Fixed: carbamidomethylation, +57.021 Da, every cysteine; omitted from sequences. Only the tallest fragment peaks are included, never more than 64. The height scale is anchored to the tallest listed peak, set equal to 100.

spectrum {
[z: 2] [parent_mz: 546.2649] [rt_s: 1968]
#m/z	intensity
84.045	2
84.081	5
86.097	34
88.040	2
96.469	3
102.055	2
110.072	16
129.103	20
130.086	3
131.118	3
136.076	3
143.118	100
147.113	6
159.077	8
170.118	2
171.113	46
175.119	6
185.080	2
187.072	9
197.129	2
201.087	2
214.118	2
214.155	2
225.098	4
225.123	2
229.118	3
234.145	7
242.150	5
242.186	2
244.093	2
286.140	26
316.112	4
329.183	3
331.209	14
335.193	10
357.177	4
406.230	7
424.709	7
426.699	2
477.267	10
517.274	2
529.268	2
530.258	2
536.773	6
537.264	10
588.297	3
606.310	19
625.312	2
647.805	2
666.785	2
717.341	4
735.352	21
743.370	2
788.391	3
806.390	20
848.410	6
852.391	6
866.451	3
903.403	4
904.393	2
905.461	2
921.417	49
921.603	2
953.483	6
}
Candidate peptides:
- GLDAEEAATSK 0.99
Molecular formula: C44H74N12O20
Calculated monoisotopic mass: 1090.5142 Da
Mass error: +0.9 ppm
Share of listed intensity explained: 78%
Bond coverage: 9 of 10
Protein: Mup-2 (WBGene00100668, A0A2A6C2A4)
Explained peaks: 84.045 = E-H2O immonium, 84.081 = K-NH3 immonium, 86.097 = L/I immonium, 88.040 = D immonium, 102.055 = E immonium, 129.103 = y1-H2O+, 130.086 = y1-NH3+, 143.118 = a2+, 147.113 = y1+, 159.077 = internal DA-CO, 171.113 = b2+, 187.072 = internal DA, 201.087 = internal AE, 229.118 = internal LD, 234.145 = y2+, 286.140 = b3+, 316.112 = internal DAE, 329.183 = a4+, 335.193 = y3+, 357.177 = b4+, 406.230 = y4+, 477.267 = y5+, 537.264 = precursor-H2O++, 588.297 = y6-H2O+, 606.310 = y6+, 717.341 = y7-H2O+, 735.352 = y7+, 806.390 = y8+, 903.403 = y9-H2O+, 904.393 = y9-NH3+, 921.417 = y9+

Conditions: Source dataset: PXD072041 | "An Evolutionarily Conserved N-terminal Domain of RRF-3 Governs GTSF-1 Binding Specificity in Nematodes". Organisms in this study: Caenorhabditis briggsae and Pristionchus pacificus. Experimental condition: material: whole animals (gravid adults); genotype: wild type; treatment: IgG control (rabbit IgG); time: adult; extract: immunoprecipitation. Digestion enzyme: trypsin. Setup: Q Exactive Plus, HCD.